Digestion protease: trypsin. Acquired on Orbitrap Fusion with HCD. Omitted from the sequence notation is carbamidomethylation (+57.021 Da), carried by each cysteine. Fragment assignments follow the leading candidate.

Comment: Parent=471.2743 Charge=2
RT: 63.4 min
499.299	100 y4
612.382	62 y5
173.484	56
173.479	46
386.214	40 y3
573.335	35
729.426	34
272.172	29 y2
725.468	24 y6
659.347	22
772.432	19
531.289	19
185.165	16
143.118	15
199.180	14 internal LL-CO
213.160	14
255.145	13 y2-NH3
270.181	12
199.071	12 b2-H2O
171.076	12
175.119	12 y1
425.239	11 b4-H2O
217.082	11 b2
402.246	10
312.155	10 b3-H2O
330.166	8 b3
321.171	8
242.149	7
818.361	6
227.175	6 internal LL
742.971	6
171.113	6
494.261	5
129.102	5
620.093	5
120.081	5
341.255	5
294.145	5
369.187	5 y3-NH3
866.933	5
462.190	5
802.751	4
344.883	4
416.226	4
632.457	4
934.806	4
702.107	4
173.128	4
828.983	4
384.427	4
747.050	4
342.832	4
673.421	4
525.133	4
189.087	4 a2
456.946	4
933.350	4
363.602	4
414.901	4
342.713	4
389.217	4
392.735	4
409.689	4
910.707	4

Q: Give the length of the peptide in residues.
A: 8 amino acid residues.

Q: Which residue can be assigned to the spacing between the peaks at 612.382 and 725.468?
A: Difference 113.086, in line with leucine or isoleucine (L/I) (residue mass 113.084).

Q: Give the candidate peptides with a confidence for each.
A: ESLLLNPR
Reliability: very strong, 99%